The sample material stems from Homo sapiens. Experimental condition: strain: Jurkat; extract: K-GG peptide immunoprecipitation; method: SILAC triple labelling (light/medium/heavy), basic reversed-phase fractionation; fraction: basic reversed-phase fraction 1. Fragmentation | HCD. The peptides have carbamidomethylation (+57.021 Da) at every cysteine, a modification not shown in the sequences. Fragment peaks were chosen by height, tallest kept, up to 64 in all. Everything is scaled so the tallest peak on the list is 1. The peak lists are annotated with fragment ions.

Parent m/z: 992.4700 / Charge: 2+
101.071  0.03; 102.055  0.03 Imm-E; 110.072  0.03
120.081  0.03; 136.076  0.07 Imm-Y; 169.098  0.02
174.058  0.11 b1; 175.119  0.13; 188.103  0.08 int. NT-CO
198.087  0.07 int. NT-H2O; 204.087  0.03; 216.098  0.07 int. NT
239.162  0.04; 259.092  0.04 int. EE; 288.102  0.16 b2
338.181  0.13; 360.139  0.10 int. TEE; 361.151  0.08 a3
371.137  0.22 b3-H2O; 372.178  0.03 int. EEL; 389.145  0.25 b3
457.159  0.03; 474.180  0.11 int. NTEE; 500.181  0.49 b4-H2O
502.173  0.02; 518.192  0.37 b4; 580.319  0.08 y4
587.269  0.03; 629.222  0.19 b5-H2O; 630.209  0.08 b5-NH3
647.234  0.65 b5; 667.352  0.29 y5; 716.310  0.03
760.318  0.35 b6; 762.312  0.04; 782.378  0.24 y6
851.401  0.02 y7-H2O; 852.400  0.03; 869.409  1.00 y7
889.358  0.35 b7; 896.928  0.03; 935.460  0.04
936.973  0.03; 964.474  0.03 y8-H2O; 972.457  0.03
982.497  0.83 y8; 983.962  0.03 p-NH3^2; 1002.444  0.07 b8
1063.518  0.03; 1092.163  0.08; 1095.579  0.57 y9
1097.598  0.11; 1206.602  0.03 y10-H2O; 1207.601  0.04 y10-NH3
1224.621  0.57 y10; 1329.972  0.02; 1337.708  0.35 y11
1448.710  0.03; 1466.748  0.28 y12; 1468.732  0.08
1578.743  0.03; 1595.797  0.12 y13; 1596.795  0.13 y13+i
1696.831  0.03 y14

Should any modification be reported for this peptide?
Yes, report acetylation on the N-terminus.

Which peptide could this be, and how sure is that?
[+42.0106]-MNTEELELLSDSKYRN [99%]

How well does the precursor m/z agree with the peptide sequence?
The calculated m/z equals 992.4700; accordingly, the error equals 0.0 ppm.

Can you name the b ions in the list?
b1, b2, b3, b4, b5, b6, b7 and b8.

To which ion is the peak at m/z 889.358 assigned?
Identity of m/z 889.358: b7 - the first 7 residues (MNTEELE), charge 1+.